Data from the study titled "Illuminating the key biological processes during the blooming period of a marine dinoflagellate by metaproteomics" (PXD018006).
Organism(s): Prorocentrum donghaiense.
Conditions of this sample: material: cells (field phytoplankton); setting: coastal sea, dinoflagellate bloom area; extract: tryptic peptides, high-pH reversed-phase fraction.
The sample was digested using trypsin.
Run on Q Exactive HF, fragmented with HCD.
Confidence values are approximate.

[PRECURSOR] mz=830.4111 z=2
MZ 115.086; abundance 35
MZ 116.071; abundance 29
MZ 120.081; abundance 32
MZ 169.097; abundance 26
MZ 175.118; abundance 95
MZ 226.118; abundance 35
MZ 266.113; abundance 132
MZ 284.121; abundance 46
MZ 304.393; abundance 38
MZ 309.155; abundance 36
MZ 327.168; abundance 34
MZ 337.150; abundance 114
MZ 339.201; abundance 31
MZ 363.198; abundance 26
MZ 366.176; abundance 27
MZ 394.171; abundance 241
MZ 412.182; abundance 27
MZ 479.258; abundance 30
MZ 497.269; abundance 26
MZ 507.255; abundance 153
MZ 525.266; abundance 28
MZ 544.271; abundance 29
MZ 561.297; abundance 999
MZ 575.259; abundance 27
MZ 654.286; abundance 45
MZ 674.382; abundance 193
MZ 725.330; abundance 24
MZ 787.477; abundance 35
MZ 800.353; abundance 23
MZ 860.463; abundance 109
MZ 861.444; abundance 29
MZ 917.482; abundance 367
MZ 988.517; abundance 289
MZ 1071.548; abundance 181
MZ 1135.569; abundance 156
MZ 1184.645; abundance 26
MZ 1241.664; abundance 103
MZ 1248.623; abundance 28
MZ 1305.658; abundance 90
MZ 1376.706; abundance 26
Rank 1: EGPAGLM[+15.9949]AGWIPTSTR
Confidence: 99%
Other candidates: n/a
Mods: oxidation on M7 | Elemental formula: C72H114N20O23S | Error: -0.6 ppm | Backbone bonds with an ion: 11 of 15 | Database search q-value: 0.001 | Protein match: Mitochondrial 2-oxoglutarate/malate carrier protein (PCOR1329_LOCUS76855, A0ABN9XIA0) | Residues: 160-175 | Precursor neutral mass: 1658.808 Da | Order taken from the database: E1-P3, P12-T13, S14-T15
Fragment ions: {"175.118": "y1", "363.198": "y3", "561.297": "y5", "674.382": "y6", "860.463": "y7", "917.482": "y8", "988.517": "y9", "1305.658": "y12", "1376.706": "y13", "284.121": "b3", "412.182": "b5", "525.266": "b6", "800.353": "b9", "544.271": "y5-NH3", "1184.645": "y11-CH4SO", "1241.664": "y12-CH4SO", "266.113": "b3-H2O", "337.150": "b4-H2O", "394.171": "b5-H2O", "507.255": "b6-H2O", "654.286": "b7-H2O", "725.330": "b8-H2O", "497.269": "a6", "169.097": "internal PA", "226.118": "internal GPA", "339.201": "internal PAGL"}